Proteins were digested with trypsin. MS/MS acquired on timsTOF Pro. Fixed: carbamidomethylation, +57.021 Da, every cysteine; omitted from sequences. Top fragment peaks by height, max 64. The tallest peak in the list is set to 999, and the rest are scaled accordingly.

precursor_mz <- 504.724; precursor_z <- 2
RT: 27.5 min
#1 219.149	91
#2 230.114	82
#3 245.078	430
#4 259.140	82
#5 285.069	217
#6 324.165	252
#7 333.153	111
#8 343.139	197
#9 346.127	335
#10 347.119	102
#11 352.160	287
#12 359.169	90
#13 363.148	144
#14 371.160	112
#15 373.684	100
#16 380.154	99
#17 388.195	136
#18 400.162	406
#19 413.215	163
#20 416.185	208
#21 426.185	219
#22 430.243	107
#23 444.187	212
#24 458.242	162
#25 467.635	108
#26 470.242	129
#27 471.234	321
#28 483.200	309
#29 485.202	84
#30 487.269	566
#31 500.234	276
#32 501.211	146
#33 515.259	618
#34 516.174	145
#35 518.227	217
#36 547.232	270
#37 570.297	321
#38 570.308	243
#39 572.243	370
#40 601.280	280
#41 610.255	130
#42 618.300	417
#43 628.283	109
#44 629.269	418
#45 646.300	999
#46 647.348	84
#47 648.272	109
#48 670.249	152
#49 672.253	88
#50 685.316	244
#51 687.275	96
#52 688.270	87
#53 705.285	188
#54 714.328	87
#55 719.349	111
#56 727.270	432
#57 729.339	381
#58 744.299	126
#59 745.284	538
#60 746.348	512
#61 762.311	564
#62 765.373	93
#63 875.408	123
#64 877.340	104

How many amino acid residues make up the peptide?
The peptide is 10 residues long.

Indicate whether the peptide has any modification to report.
No modification to report.

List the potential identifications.
VFGPGGMTQD (confidence 99%)

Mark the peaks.
363.148: y3, 705.285: y7, 762.311: y8, 458.242: b5, 515.259: b6, 646.300: b7, 875.408: b9, 245.078: y2-NH3, 346.127: y3-NH3, 687.275: y7-H2O, 688.270: y7-NH3, 744.299: y8-H2O, 745.284: y8-NH3, 628.283: b7-H2O, 729.339: b8-H2O, 219.149: a2, 430.243: a5, 359.169: internal-FGPG, 444.187: internal-PGGMT

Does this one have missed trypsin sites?
No.